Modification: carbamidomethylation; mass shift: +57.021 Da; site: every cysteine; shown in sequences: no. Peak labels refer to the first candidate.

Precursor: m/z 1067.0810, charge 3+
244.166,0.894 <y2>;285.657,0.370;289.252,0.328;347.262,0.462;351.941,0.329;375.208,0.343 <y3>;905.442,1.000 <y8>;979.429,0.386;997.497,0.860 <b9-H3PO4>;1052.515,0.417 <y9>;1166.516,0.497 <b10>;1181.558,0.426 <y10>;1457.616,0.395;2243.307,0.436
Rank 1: LEDS[Phospho]EVRSVAS[Phospho]NQS[Phospho]EM[Oxidation]EFSSLQDMPK [45%] or LEDSEVRS[Phospho]VAS[Phospho]NQS[Phospho]EM[Oxidation]EFSSLQDMPK [35%]
The fragments leave the site open.
Precursor neutral mass: 3198.221 Da

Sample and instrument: The specimen is from Homo sapiens. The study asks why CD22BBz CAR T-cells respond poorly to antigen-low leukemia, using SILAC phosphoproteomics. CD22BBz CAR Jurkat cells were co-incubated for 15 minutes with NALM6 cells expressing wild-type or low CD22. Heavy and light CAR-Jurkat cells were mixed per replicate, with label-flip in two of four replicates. Digest: trypsin. Instrument used: Q Exactive HF-X. The peak lists were processed by MaxQuant, which moves fragments of known charge to their 1+ m/z.